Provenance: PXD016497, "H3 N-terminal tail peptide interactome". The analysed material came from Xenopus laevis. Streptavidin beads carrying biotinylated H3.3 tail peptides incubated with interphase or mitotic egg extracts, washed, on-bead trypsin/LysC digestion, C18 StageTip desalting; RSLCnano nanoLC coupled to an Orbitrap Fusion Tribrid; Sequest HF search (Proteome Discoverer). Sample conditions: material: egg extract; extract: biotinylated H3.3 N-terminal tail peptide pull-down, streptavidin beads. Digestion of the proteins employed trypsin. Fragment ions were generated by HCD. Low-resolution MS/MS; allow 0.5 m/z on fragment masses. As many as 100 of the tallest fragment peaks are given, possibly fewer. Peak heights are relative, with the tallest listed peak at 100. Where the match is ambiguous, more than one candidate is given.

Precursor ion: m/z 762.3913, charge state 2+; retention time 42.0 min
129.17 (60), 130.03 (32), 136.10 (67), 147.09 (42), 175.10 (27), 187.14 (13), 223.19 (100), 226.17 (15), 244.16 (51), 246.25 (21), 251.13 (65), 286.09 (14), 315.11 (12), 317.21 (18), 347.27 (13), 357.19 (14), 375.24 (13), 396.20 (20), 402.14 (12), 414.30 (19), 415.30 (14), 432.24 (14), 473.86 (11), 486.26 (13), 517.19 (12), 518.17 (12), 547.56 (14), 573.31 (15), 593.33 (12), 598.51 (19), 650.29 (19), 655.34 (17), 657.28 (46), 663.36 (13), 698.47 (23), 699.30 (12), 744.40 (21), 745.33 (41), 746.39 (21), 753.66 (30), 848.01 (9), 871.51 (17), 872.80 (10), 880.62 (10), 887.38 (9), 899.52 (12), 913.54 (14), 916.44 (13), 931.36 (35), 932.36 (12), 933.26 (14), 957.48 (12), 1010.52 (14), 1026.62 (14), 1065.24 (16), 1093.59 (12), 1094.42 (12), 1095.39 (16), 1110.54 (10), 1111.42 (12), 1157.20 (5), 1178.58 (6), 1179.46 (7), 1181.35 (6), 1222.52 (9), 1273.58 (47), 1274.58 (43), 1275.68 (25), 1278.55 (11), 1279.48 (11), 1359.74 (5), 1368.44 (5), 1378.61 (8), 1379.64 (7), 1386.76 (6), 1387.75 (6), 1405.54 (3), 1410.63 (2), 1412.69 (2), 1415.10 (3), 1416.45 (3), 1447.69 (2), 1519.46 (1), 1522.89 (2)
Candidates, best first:
1) HIYTDSVDYIAVK, 0.99
Elemental formula: C70H106N16O22; Error: +0.8 ppm; Share of listed intensity explained: 42%; Bonds covered: 7 of 12
Fragment matches:
147.09 y1
246.25 y2
317.21 y3
593.33 y5
1110.54 y10
1273.58 y11
1386.76 y12
251.13 b2
414.30 b3
931.36 b8
1278.55 b11
129.17 y1-H2O
396.20 b3-H2O
1359.74 b12-H2O
223.19 a2
1179.46 a10
753.66 precursor-H2O(2+)
136.10 immonium Y
932.36 b8 iso1
1274.58 y11 iso1